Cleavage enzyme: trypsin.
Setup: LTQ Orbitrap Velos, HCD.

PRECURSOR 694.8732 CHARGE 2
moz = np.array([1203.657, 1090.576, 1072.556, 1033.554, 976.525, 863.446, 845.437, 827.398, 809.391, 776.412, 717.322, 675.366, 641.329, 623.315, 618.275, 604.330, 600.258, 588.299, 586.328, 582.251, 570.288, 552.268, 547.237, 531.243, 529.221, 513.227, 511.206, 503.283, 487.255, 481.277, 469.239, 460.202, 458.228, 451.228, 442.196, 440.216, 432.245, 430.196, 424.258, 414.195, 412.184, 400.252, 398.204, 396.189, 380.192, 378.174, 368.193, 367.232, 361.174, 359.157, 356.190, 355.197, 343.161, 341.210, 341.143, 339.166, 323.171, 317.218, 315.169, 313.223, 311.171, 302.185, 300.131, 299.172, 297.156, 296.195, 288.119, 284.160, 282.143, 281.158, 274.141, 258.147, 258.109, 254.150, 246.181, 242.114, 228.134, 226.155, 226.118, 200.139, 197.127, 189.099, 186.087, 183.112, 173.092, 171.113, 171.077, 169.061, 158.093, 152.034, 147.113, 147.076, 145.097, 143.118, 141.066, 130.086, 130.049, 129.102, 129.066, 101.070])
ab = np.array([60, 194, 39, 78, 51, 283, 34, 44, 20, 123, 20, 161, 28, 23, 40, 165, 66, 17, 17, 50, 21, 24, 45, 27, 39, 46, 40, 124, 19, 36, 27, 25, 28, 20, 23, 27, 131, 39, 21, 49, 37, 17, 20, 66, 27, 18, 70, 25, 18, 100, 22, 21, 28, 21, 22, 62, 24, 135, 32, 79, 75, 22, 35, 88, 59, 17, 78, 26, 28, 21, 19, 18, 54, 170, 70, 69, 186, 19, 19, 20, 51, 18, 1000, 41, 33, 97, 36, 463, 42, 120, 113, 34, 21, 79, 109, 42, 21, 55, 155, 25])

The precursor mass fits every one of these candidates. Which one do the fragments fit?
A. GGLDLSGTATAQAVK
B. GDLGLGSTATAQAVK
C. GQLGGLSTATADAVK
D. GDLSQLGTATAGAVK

C, namely GQLGGLSTATADAVK. Count of matched b and y ions: 5 for A, 4 for B, 16 for C and 3 for D.

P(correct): 0.99
Fragment ions: {"186.087": "b2", "169.061": "b2-NH3", "863.446": "y9", "1090.576": "y12", "228.134": "internal LGG", "604.330": "y6", "675.366": "y7", "317.218": "y3", "432.245": "y4", "503.283": "y5", "776.412": "y8", "147.113": "y1", "359.157": "internal ATAD", "171.113": "internal LG", "299.172": "b3", "143.118": "internal LG-CO", "288.119": "internal TAD", "1033.554": "y11", "246.181": "y2", "396.189": "b5-NH3", "339.166": "b4-NH3", "1203.657": "y13", "129.102": "y1-H2O", "258.109": "internal ADA", "976.525": "y10", "158.093": "a2", "130.086": "y1-NH3", "1072.556": "y12-H2O", "845.437": "y9-H2O", "173.092": "internal TA", "282.143": "b3-NH3", "101.070": "immonium Q", "356.190": "b4", "145.097": "internal TA-CO", "281.158": "b3-H2O", "274.141": "internal TAT", "258.147": "internal GLS", "361.174": "internal STAT"}